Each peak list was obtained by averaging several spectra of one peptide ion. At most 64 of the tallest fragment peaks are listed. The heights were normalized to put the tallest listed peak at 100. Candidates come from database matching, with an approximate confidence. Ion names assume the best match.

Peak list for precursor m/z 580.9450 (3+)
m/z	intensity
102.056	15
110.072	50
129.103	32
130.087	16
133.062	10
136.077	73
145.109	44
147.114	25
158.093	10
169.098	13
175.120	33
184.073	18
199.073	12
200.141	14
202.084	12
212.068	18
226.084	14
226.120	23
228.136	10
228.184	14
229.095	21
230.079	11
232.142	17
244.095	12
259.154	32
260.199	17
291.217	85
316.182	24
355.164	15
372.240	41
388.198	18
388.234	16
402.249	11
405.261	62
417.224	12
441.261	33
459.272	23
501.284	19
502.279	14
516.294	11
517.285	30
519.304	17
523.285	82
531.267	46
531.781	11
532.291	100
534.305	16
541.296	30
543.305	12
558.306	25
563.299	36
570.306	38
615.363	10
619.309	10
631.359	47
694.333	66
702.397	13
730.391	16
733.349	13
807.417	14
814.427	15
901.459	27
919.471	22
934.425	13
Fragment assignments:
175.120  y1 +R
417.224  y3 +NQ
531.267  y4 +N
694.333  y5 +Y
807.417  y6 +I
259.154  b1 +[iTRAQ4plex]-N
372.240  b2 +I
459.272  b3 +S
619.309  b4 +C[Carbamidomethyl]
733.349  b5 +N
934.425  b7 +SN
158.093  y1-NH3
441.261  b3-H2O
136.077  imm. Y
145.109  tag ion
First choice: [iTRAQ4plex]-NISC[Carbamidomethyl]NSNIYNNQR
Probability correct: 99%
Calculated mass: 1739.8131 Da

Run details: Material from Plasmodium falciparum was analysed. Which fragmentation method? HCD.